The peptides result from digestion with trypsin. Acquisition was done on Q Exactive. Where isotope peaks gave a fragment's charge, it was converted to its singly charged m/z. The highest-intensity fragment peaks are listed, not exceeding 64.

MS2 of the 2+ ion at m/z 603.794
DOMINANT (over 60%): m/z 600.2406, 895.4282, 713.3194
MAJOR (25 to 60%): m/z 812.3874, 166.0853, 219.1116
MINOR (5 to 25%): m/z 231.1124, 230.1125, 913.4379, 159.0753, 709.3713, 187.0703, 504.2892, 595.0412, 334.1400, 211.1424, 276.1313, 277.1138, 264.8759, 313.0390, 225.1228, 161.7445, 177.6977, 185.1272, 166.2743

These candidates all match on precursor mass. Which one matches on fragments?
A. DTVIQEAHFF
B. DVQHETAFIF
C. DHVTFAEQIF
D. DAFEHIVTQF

D (DAFEHIVTQF). Looking at matched b and y ions, we get 1 for A, 1 for B, 1 for C and 7 for D.

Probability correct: 99%
Fragment matches:
  166.0853 y1
  187.0703 b2
  334.1400 b3
  600.2406 b5
  713.3194 b6
  812.3874 b7
  913.4379 b8
  276.1313 y2-H2O
  277.1138 y2-NH3
  895.4282 b8-H2O
  159.0753 a2
  219.1116 internal-AF
  230.1125 internal-TQ